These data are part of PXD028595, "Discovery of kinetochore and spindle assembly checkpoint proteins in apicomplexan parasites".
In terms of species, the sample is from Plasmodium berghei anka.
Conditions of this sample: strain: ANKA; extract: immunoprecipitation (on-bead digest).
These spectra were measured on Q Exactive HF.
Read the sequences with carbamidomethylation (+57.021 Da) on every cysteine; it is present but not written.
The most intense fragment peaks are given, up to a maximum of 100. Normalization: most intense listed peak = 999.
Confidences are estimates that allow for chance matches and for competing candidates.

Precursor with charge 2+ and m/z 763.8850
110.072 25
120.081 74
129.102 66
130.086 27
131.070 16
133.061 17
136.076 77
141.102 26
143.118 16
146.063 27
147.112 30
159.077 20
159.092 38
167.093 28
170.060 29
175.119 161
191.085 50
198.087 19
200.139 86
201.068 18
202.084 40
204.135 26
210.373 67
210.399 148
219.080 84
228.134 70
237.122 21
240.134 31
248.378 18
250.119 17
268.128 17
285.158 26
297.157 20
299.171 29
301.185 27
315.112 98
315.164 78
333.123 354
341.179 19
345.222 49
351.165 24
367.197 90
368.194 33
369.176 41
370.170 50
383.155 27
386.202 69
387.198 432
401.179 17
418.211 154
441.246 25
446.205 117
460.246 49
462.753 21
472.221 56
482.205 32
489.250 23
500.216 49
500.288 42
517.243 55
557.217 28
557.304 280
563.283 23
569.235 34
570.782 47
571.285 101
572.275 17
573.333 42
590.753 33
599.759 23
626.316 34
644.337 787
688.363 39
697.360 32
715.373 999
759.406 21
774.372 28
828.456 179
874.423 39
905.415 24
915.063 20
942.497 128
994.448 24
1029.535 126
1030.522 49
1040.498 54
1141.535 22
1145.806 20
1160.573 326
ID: no peptide assigned